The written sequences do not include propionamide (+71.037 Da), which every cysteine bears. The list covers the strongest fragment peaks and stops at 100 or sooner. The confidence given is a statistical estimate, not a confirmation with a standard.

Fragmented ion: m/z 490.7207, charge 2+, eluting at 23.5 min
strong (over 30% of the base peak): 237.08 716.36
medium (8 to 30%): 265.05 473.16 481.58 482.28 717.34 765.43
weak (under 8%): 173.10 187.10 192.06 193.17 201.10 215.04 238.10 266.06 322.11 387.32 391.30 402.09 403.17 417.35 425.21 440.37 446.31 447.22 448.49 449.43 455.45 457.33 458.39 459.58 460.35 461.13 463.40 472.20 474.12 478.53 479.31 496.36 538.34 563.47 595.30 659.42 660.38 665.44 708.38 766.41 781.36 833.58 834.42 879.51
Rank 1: TYGYAYDK
Confidence in the match: secure
Monoisotopic mass: 979.4287 Da
Bond coverage: 3 of 7
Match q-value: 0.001
Observed mass: 979.427 Da
Stretches of unproven order: Y4-K8
Fragment matches: a2+ at 237.08; b2+ at 265.05; y7++ at 440.37; a4+ at 457.33; precursor-H2O++ at 481.58; y5+ at 659.42; y5+ isotope at 660.38; y6+ at 716.36; y6+ isotope at 717.34; y7+ at 879.51

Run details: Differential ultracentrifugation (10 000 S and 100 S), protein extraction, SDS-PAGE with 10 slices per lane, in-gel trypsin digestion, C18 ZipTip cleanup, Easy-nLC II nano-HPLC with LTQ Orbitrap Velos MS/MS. Sample conditions: run type: fraction series; organism: Methanosaeta and Candidatus Velamenicoccus archaeovorus (enrichment culture); material: cells; medium: methanogenic medium with limonene as carbon source; fraction: gel slice 01. Protein digestion was performed with trypsin. The fragmentation method was CID, and the measurements were made on LTQ Orbitrap Velos. Low-resolution MS/MS; allow 0.5 m/z on fragment masses.